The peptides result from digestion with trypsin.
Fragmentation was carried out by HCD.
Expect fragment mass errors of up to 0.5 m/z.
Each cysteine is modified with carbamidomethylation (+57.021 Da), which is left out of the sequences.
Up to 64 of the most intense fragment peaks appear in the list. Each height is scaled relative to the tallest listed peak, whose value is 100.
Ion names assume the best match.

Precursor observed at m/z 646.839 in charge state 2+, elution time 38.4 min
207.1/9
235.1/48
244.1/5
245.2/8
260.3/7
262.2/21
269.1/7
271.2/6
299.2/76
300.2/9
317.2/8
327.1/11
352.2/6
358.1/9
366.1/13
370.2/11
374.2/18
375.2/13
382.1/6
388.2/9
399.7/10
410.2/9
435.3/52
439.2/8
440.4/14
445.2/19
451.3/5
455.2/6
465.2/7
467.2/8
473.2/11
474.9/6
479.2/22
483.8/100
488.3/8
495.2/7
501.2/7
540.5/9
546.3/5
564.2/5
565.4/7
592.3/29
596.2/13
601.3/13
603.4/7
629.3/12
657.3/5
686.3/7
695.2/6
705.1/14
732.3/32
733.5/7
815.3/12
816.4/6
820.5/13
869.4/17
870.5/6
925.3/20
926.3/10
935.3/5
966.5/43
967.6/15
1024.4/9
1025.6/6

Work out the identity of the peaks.
244.1	y2-18
262.2	y2
299.2	a2
327.1	b2
358.1	y3-17
435.3	y7^2
483.8	y8^2
488.3	y4
565.4	y9^2
601.3	y5
732.3	y6
733.5	y6 iso1
869.4	y7
870.5	y7 iso1
966.5	y8
967.6	y8 iso1

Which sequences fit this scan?
YYPHMLIIDK [high, 99%]

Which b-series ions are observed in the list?
b2.

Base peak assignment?
The ion observed at m/z 483.8 is y8^2. It represents the last 8 residues (PHMLIIDK), charge 2+.

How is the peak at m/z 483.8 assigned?
The peak at m/z 483.8 is y8^2: the last 8 residues (PHMLIIDK), charge 2+.

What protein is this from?
Uncharacterized protein (zpbU, S5DQ55), residues 51 to 60.